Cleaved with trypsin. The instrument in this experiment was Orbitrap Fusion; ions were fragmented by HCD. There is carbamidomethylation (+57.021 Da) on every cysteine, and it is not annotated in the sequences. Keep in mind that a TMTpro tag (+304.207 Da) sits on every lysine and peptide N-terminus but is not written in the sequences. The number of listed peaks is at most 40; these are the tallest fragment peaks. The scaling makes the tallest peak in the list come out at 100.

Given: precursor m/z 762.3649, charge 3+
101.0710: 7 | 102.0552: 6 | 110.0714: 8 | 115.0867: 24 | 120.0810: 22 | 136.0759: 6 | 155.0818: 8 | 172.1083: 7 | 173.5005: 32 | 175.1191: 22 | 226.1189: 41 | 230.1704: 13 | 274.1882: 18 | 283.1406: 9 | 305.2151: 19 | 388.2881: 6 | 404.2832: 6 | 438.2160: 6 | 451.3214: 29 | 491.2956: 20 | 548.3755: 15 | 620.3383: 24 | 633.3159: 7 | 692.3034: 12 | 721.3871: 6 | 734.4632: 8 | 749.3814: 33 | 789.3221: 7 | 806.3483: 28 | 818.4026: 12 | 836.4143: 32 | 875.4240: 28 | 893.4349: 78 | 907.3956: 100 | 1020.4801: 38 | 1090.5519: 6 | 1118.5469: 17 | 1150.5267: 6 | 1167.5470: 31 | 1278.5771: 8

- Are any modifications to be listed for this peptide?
  Negative.

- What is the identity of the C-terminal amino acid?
  R, that is, arginine.

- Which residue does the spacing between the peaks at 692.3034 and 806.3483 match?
  Delta = 114.0449; match: asparagine (N) (residue mass 114.0429).

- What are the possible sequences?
  WEESGPQFITNCEEVR
Match confidence: 99%
Other contenders: none found

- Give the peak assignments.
  101.0710 is Q immonium, 102.0552 is E immonium, 120.0810 is F immonium, 155.0818 is internal GP, 175.1191 is y1, 226.1189 is internal PQ, 274.1882 is y2, 283.1406 is internal GPQ, 305.2151 is cleaved tag, 491.2956 is b1, 620.3383 is b2, 692.3034 is y5, 721.3871 is a3, 749.3814 is b3, 789.3221 is y6-NH3, 806.3483 is y6, 818.4026 is b4-H2O, 836.4143 is b4, 875.4240 is b5-H2O, 893.4349 is b5, 907.3956 is y7, 1020.4801 is y8, 1090.5519 is a7, 1118.5469 is b7, 1150.5267 is y9-NH3, 1167.5470 is y9, 1278.5771 is y10-NH3

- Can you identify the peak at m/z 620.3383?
  The peak at m/z 620.3383 is the ion b2, which here means the first 2 residues (WE), charge 1+.

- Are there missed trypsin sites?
  Count: 0.